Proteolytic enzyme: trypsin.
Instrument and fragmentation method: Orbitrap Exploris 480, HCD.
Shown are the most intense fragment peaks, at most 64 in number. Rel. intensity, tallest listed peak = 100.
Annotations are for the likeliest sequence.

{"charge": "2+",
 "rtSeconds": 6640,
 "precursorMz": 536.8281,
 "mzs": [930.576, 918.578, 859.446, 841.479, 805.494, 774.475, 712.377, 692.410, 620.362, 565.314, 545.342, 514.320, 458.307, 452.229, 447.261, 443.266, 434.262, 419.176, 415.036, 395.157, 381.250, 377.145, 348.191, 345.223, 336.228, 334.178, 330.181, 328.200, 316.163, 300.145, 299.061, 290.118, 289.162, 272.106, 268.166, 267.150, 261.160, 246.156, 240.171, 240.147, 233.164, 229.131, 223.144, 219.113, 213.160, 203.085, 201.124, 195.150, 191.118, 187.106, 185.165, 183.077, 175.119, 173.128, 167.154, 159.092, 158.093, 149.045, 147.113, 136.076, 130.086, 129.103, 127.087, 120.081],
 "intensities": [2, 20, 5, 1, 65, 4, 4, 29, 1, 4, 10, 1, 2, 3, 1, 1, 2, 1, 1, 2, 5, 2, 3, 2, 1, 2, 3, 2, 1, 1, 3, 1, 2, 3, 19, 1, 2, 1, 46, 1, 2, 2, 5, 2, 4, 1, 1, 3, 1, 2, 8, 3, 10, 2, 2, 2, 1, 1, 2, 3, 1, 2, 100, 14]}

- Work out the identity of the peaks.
  Imm-F 120.081; a1 127.087; y1-17 158.093; internal SI-28 173.128; y1 175.119; internal IV-28 185.165; internal SI 201.124; internal IV 213.160; y2-17 229.131; internal LF-28 233.164; a2 240.171; y2 246.156; internal LF 261.160; b2 268.166; y3-17 328.200; internal LFS-18 330.181; y3 345.223; internal LFS 348.191; b3 381.250; internal FSIV 447.261; y4 458.307; y5 545.342; y6 692.410; y7 805.494; y8 918.578

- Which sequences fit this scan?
  [Carbamidomethyl]-PILFSIVAR
Estimated confidence: 0.85
Could also be: anything else, probability 0.15

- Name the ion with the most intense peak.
  That's a1 at m/z 127.087, in other words the first residue (P), charge 1+, minus CO.

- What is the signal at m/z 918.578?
  The ion y8 gives the peak at m/z 918.578; it corresponds to the last 8 residues (ILFSIVAR), charge 1+.